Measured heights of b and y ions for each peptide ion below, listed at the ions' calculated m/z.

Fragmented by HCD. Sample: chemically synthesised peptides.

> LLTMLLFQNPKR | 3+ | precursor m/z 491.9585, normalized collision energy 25
175.119:2 <y1>
227.175:21 <b2>
328.223:5 <b3>
395.222:9 <y6²⁺>
400.267:4 <y3>
451.764:15 <y7²⁺>
459.264:4 <b4>
508.306:33 <y8²⁺>
514.310:5 <y4>
573.826:19 <y9²⁺>
624.350:100 <y10²⁺>
642.368:7 <y5>
680.892:12 <y11²⁺>
789.437:14 <y6>
902.521:8 <y7>
1015.605:5 <y8>

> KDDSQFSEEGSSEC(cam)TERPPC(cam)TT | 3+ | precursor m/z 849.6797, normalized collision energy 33
120.066:13 <y1>
221.113:8 <y2>
244.129:8 <b2>
359.156:12 <b3>
478.197:13 <y4>
574.247:11 <b5>
575.249:100 <y5>
721.315:21 <b6>
731.350:30 <y6>
808.347:11 <b7>
860.393:23 <y7>
937.390:18 <b8>
961.441:31 <y8>
986.895:36 <b17²⁺>
987.396:22 <y17²⁺>
1066.432:11 <b9>
1121.471:35 <y9>
1123.454:10 <b10>
1250.514:8 <y10>

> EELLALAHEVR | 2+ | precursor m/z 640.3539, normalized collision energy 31
175.119:17 <y1>
259.092:54 <b2>
274.187:32 <y2>
306.167:2 <y5²⁺>
362.709:5 <y6²⁺>
372.177:40 <b3>
398.227:12 <y7²⁺>
403.230:9 <y3>
454.769:19 <y8²⁺>
485.261:6 <b4>
511.311:26 <y9²⁺>
540.289:31 <y4>
556.298:11 <b5>
575.833:4 <y10²⁺>
611.326:55 <y5>
669.382:4 <b6>
724.410:59 <y6>
740.419:2 <b7>
795.447:100 <y7>
908.531:41 <y8>
1006.520:4 <b9>
1021.615:19 <y9>
1105.589:2 <b10>

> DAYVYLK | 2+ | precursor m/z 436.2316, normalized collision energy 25
147.113:11 <y1>
187.071:32 <b2>
260.197:14 <y2>
343.200:12 <y5²⁺>
350.135:10 <b3>
378.718:2 <y6²⁺>
423.260:36 <y3>
449.203:3 <b4>
522.329:48 <y4>
685.392:100 <y5>
756.429:4 <y6>

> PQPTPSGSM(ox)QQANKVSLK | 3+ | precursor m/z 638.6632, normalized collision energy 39
147.113:25 <y1>
226.119:100 <b2>
260.197:12 <y2>
347.229:41 <y3>
424.219:6 <b4>
446.297:17 <y4>
574.392:8 <y5>
581.816:2 <y10²⁺>
608.304:1 <b6>
625.332:2 <y11²⁺>
653.843:6 <y12²⁺>
688.435:10 <y6>
697.359:8 <y13²⁺>
745.885:32 <y14²⁺>
752.357:2 <b8>
759.472:18 <y7>
796.409:4 <y15²⁺>
844.935:3 <y16²⁺>
887.531:10 <y8>
899.393:1 <b9>
1015.589:6 <y9>
1249.657:2 <y11>
1306.678:2 <y12>
1393.710:3 <y13>
1490.763:3 <y14>

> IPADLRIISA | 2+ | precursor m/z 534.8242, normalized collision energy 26
177.087:5 <y2>
211.144:5 <b2>
282.181:1 <b3>
390.242:6 <b7²⁺>
397.208:2 <b4>
446.784:6 <b8²⁺>
478.282:100 <y9²⁺>
490.300:3 <b9²⁺>
559.356:1 <y5>
666.393:1 <b6>
672.440:5 <y6>
779.477:4 <b7>
787.467:6 <y7>
858.504:17 <y8>
892.561:4 <b8>
955.557:16 <y9>

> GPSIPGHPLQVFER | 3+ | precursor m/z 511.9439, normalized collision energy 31
155.081:18 <b2>
175.119:6 <y1>
242.114:26 <b3>
355.198:2 <b4>
444.751:9 <y7²⁺>
451.230:4 <y3>
513.280:21 <y8²⁺>
541.791:6 <y9²⁺>
542.301:3 <b11²⁺>
550.298:6 <y4>
590.317:99 <y10²⁺>
646.859:7 <y11²⁺>
678.357:10 <y5>
680.356:1 <b13²⁺>
690.375:7 <y12²⁺>
791.441:8 <y6>
888.494:100 <y7>
1025.553:2 <y8>
1082.574:3 <y9>
1083.595:2 <b11>
1179.627:6 <y10>

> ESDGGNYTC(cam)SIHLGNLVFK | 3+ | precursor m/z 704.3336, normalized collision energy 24
147.113:7 <y1>
217.082:13 <b2>
294.181:9 <y2>
332.109:4 <b3>
464.274:6 <y8²⁺>
564.332:12 <y10²⁺>
644.348:43 <y11²⁺>
677.398:6 <y6>
694.871:100 <y12²⁺>
776.403:91 <y13²⁺>
833.424:51 <y14²⁺>
861.935:41 <y15²⁺>
890.446:57 <y16²⁺>
927.541:6 <y8>
947.959:47 <y17²⁺>
991.475:7 <y18²⁺>

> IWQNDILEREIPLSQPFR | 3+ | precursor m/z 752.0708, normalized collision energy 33
175.119:19 <y1>
210.124:2 <y3²⁺>
300.171:29 <b2>
419.240:3 <y3>
422.737:8 <y7²⁺>
542.272:3 <b4>
621.851:12 <y10²⁺>
634.331:14 <y5>
649.330:3 <b10²⁺>
686.373:9 <y11²⁺>
742.915:19 <y12²⁺>
747.415:3 <y6>
754.399:2 <b12²⁺>
799.457:26 <y13²⁺>
844.468:63 <y7>
856.970:10 <y14²⁺>
913.992:52 <y15²⁺>
978.021:100 <y16²⁺>
1071.061:24 <y17²⁺>
1297.654:4 <b10>